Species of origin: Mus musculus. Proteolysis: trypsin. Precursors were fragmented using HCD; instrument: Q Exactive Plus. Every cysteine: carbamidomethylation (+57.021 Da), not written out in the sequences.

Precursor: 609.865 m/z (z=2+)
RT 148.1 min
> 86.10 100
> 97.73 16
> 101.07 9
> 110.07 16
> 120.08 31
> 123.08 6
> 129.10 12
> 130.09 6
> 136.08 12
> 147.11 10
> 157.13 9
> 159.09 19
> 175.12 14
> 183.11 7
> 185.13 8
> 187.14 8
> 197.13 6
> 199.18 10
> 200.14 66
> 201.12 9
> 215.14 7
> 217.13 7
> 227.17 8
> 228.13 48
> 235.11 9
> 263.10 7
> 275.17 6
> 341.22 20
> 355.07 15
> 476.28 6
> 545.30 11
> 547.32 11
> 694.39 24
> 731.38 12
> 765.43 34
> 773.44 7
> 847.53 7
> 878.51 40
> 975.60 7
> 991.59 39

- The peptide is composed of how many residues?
  11 residues in total.

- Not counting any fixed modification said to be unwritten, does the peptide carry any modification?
  No, there is none to report.

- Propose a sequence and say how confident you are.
  1. NIILAFASTLR 0.99

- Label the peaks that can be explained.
  imm. L/I (86.10); a2 (200.14); b2 (228.13); y8 (878.51); y9 (991.59); y7 (765.43); imm. F (120.08); y6 (694.39); b3 (341.22); y1 (175.12); y5 (547.32); int(II-CO) (199.18); int(LA-CO) (157.13); int(TL-CO) (187.14); int(LA) (185.13); int(II) (227.17); int(TL) (215.14); int(TL-H2O) (197.13); y4 (476.28)

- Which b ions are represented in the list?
  b2 and b3.

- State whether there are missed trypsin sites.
  None were missed.

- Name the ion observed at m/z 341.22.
  The peak at m/z 341.22 belongs to b3, i.e. the first 3 residues (NII), charge 1+.

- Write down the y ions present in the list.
  y1, y4, y5, y6, y7, y8 and y9.